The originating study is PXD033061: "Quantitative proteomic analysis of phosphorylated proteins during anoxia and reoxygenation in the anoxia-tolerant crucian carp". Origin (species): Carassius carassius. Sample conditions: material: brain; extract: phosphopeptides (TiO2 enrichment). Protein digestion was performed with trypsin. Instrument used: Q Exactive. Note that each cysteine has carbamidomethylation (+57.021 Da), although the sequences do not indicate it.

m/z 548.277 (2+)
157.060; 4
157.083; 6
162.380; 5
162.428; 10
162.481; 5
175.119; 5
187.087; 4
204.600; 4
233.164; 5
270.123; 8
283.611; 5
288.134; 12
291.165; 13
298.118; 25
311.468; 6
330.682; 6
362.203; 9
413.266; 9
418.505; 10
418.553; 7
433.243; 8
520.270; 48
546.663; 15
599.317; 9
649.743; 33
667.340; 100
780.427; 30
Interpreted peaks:
* 291.165 = y3 +SGK
* 362.203 = y4 +A
* 433.243 = y5 +A
* 520.270 = y6 +S
* 667.340 = y7 +F
* 780.427 = y8 +I
* 298.118 = b2-H2O
* 288.134 = a2
Candidate: EWIFSAASGK
Reliability: 0.99
Could also be: none
PTMs: none; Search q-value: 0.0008; Observed mass: 1094.539 Da; Residues whose order the peaks leave open: E1-W2, S8-K10